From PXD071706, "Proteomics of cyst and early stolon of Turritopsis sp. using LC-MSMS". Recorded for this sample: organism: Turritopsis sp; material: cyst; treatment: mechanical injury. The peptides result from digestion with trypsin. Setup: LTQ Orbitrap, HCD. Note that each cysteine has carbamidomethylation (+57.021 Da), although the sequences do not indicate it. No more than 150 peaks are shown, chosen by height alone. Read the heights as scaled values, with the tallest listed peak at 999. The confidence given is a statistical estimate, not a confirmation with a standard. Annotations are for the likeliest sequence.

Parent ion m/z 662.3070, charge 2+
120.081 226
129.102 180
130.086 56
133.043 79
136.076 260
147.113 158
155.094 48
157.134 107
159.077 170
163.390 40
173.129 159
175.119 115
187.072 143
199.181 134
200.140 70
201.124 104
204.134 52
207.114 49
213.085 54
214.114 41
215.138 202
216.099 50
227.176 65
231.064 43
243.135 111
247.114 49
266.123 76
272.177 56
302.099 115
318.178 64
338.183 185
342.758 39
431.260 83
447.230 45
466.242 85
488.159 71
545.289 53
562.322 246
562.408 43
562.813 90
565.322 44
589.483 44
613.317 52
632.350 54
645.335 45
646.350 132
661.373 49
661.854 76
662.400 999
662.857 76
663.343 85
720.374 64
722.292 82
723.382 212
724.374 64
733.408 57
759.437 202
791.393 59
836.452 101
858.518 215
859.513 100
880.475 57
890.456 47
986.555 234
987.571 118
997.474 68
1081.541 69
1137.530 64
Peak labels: 129.102 = y1-H2O, 130.086 = y1-NH3, 136.076 = imm(Y), 147.113 = y1, 159.077 = a2, 187.072 = b2, 204.134 = y2, 302.099 = b3, 318.178 = y3, 431.260 = y4, 488.159 = b5, 723.382 = y6, 836.452 = y7, 890.456 = y8-NH3, 1137.530 = y10
Match: DADDAIYELNGK - almost certain
Modifications: none
Calculated monoisotopic mass: 1322.5990 Da
Mass error: +0.3 ppm
Bonds covered: 8 of 11
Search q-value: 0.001
Measured neutral mass: 1322.599 Da